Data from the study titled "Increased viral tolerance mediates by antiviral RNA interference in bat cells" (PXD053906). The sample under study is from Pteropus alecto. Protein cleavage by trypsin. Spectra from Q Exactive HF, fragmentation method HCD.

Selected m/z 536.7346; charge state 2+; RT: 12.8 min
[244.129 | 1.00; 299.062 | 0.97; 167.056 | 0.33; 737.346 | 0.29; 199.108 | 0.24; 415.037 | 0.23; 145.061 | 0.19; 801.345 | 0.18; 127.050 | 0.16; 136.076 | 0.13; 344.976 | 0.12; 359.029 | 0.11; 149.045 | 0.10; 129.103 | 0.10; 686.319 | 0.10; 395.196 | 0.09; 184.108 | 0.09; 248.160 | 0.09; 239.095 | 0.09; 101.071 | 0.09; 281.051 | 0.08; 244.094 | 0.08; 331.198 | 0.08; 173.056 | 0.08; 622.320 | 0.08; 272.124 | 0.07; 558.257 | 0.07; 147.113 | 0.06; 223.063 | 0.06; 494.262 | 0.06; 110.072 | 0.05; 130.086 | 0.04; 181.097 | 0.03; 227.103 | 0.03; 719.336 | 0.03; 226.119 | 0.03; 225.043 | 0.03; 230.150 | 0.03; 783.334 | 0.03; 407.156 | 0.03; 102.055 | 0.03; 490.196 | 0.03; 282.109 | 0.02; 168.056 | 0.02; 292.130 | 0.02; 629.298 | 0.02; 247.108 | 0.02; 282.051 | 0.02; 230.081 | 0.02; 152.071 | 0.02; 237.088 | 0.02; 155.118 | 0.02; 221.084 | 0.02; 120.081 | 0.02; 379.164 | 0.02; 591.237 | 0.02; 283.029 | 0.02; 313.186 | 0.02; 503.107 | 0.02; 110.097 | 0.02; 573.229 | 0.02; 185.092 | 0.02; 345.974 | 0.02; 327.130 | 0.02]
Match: [Carbamidomethyl]-DVDGAYM[Oxidation]TK, 80%; or D[Carbamidomethyl]VDGAYM[Oxidation]TK, 10%
Precursor neutral mass: 1071.455 Da
Peaks accounted for for the leading candidate:
129.103,y1-H2O
130.086,y1-NH3
136.076,immonium Y
145.061,a1
147.113,y1
173.056,b1
230.150,y2-H2O
244.094,internal-DGA
244.129,a2
248.160,y2
272.124,b2
292.130,internal-GAY
331.198,y3-CH4SO
395.196,y3
407.156,internal-DGAY
494.262,y4-CH4SO
558.257,y4
622.320,y6-CH4SO
629.298,y5
686.319,y6
737.346,y7-CH4SO
783.334,y7-H2O
801.345,y7